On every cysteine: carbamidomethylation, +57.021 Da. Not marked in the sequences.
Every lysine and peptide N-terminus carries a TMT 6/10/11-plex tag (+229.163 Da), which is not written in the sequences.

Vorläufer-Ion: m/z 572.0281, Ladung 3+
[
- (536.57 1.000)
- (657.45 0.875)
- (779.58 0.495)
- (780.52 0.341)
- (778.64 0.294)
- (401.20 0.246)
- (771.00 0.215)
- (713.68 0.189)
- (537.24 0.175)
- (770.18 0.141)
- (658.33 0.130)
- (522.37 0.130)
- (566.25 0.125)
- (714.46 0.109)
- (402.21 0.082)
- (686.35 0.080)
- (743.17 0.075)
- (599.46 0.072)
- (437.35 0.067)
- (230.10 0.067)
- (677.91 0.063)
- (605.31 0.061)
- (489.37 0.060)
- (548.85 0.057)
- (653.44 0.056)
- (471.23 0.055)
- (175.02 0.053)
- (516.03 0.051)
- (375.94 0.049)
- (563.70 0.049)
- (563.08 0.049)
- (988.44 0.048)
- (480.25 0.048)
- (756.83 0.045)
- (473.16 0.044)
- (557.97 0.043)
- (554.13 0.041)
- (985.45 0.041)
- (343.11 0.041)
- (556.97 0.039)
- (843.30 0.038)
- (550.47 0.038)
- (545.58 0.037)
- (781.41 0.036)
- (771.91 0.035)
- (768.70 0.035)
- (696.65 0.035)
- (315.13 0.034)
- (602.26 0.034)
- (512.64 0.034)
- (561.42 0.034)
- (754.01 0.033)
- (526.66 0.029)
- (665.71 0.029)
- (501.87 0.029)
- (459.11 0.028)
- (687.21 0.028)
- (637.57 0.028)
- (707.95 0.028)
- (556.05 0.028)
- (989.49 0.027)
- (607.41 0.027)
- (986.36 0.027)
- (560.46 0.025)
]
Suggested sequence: IQQIEKDILR
Estimated probability: 99%
Elemental formula: C71[13C]8H138N18[15N]2O21
Precursor error: +4.1 ppm
Share of listed intensity explained: 31%
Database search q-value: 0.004
From protein: Adenomatous polyposis coli protein (APC, P25054)
Taxon: Homo sapiens
Residues the ladder does not order: K6-D7
Identified fragments: 175.02 y1, 343.11 b1, 401.20 y3, 402.21 y3 13C, 437.35 y5^2, 471.23 b2, 501.87 y6^2, 566.25 precursor-H2O^3, 599.46 b3, 657.45 b7^2, 686.35 y9^2, 713.68 b8^2, 770.18 b9^2

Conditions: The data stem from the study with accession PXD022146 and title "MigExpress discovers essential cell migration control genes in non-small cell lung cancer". Source species: Homo sapiens. Urea lysis, in-solution tryptic digestion, SepPAK cleanup, TMT10plex labelling, trimodal mixed-mode fractionation into 32 fractions; DDA multi-notch MS3 on Orbitrap Fusion Lumos, 1 h gradient per fraction. Sample details: material: cultured cells (cell lysate); medium: RPMI with 10% FBS. Protease for the digest: trypsin. Spectra were recorded on Orbitrap Fusion Lumos using CID fragmentation. MS2 resolution: low (0.5 m/z tolerance).